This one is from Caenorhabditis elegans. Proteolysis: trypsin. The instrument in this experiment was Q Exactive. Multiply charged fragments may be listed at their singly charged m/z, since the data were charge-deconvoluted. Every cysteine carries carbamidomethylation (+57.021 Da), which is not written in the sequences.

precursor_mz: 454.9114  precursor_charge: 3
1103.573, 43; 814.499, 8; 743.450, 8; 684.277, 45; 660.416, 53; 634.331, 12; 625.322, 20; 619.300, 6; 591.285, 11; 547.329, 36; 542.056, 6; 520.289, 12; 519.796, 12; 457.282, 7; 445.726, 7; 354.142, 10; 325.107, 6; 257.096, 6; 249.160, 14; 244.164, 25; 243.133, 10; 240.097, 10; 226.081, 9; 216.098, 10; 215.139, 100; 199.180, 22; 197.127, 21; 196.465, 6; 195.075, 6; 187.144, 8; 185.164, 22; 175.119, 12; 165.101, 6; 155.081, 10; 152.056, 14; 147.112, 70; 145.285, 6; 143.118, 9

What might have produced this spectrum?
LEQNAM[Oxidation]LFRPK
ID confidence: high, 99%

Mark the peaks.
y1 (147.11) | a2 (215.14) | b2 (243.13) | y2 (244.16) | y4 (547.33) | y10(2+) (625.32) | y5 (660.42) | y6-64 (743.45) | y9-17 (1103.57)

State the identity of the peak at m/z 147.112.
The ion y1 gives the peak at m/z 147.112; it corresponds to the last residue (K), charge 1+.

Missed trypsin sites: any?
No, none.

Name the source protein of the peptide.
Serine hydroxymethyltransferase (mel-32, P50432), residues 212 to 222.